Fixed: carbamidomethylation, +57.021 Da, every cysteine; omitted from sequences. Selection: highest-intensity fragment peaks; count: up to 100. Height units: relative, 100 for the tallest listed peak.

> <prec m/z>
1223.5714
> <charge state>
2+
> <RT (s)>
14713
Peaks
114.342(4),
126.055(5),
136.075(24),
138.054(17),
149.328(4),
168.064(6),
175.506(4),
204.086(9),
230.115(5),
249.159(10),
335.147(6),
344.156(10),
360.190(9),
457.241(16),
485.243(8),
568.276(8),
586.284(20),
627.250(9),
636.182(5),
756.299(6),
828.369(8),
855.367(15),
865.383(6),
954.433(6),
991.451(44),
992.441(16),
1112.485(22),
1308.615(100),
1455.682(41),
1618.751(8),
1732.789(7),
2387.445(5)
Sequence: (pyro)-QPYITQNYFPVGTVVEYECR 99%
Calculated mass: 2445.1311 Da
Error: -1.2 ppm
Matched intensity: 76%
Cleavages seen: 12 of 19
What each peak is: [(136.075, "Imm-Y"), (335.147, "y_2"), (344.156, "a_3"), (457.241, "a_4"), (485.243, "b_4"), (568.276, "b_5-H2O"), (586.284, "b_5"), (627.250, "y_4"), (756.299, "y_5"), (855.367, "y_6"), (954.433, "y_7"), (991.451, "b_8"), (1112.485, "y_9"), (1308.615, "y_11"), (1455.682, "y_12"), (1618.751, "y_13"), (1732.789, "y_14")]

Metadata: Source organism: Homo sapiens. Experimental condition: fraction: 01. Digestion: trypsin. Fragmentation technique: HCD.